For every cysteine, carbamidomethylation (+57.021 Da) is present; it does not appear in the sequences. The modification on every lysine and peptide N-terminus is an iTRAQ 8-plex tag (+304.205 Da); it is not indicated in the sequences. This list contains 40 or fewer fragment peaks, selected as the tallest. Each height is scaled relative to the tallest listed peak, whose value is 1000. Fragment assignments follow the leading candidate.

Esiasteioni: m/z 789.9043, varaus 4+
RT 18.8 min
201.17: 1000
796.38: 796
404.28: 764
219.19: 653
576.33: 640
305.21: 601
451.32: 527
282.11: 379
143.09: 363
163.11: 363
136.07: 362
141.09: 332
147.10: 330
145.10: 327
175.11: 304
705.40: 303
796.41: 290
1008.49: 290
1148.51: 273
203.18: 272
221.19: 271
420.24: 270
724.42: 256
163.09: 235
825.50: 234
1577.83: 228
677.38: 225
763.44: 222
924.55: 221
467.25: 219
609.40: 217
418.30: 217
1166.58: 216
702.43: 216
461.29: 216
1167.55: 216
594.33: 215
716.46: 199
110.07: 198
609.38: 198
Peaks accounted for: 404.28 b(1), 420.24 y(5)²⁺, 451.32 y(1), 576.33 b(3), 702.43 y(4)
Top candidate: VGDEQNEGDGDGGPPELLFSHGGHK
Estimated probability: 0.60
Other contenders: -
Precursor neutral mass: 3155.588 Da

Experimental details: Source species: Arachis hypogaea. Experimental condition: run type: fraction series; material: shell; extract: high-pH reversed-phase peptide fraction; itraq channels: mixed treatment conditions. Proteins were subjected to digestion with trypsin. Instrument: TripleTOF 5600.